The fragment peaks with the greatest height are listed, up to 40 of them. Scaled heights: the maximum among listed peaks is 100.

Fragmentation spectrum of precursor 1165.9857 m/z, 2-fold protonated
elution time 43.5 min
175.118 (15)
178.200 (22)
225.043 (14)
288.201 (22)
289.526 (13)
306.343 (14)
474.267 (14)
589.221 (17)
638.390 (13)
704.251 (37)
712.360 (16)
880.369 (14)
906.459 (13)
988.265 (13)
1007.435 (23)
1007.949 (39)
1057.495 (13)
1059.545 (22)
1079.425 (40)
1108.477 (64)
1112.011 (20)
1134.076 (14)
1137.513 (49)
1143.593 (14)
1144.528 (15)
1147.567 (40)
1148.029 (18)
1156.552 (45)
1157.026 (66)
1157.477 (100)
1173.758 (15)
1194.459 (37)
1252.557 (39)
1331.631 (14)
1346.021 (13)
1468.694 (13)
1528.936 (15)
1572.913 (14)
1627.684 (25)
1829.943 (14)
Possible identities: {"DSDRDDFLDDFGSENEGELR": "90%"}
Modifications: none
Precursor error: -0.1 ppm
Matched intensity: 45%
Backbone bonds with an ion: 9 of 19
Order taken from the database: S2-D3, R4-D5, F7-D9, F11-E16, G17-E18
Assignments:
175.12 → y1
288.20 → y2
474.27 → y4
1137.51 → y10
1252.56 → y11
1007.44 → y17++
1108.48 → y19++
589.22 → b5
704.25 → b6
1079.43 → b9
1194.46 → b10
1157.48 → parent-NH3++

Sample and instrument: Fragmented by HCD. The sample consists of synthetic peptides.